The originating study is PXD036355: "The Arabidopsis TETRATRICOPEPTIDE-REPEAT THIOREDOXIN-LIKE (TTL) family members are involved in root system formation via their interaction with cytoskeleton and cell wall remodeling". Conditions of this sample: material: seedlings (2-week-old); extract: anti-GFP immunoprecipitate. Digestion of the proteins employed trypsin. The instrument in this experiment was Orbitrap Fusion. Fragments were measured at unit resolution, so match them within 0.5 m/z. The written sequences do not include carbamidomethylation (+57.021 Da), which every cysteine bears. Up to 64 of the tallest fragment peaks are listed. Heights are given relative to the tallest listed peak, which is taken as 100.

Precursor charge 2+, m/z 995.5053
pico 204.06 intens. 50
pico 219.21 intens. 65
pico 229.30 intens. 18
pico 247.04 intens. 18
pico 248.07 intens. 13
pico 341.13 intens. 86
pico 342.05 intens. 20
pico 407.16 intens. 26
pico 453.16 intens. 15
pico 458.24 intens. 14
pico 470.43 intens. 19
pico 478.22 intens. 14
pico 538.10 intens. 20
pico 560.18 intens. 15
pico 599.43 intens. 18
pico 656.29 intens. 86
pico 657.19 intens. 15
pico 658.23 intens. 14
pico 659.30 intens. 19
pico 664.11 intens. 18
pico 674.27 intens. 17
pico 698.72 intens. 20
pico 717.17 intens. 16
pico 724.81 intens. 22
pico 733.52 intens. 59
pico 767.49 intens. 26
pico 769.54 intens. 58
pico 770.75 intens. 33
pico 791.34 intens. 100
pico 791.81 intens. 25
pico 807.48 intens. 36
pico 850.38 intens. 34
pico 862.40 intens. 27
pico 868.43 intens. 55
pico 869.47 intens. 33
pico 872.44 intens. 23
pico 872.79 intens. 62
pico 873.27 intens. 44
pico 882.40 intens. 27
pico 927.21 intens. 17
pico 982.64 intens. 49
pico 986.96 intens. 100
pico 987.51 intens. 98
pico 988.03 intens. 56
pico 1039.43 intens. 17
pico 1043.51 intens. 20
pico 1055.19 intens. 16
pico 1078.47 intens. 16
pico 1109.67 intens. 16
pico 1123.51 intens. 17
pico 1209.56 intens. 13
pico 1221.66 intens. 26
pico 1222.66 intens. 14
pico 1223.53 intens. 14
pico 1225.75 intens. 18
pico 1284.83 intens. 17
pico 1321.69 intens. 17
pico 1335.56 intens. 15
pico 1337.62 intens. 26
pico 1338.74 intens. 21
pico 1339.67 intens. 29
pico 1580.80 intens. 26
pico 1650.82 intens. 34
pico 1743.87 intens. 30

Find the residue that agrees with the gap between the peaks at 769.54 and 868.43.
The gap is 98.89, which matches valine (V), residue mass 99.07.

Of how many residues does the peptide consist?
Its length is 17 residues.

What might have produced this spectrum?
FVYDKNNQLVLGEEHGK
Confidence in the match: 99%
Next best: none found

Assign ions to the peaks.
y14++ (791.34), precursor-H2O++ (986.96), y3 (341.13), y6 (656.29), a2 (219.21), y15++ (872.79), y13++ (733.52), y7 (769.54), y8 (868.43), y2 (204.06), y8 isotope (869.47), y15 (1743.87), y12 (1337.62), y14 (1580.80), b6 (767.49), b10 (1221.66), y12 isotope (1338.74), y5 (599.43), b2 (247.04), y10 (1109.67), y6 isotope (657.19), y4-NH3 (453.16), b10 isotope (1222.66)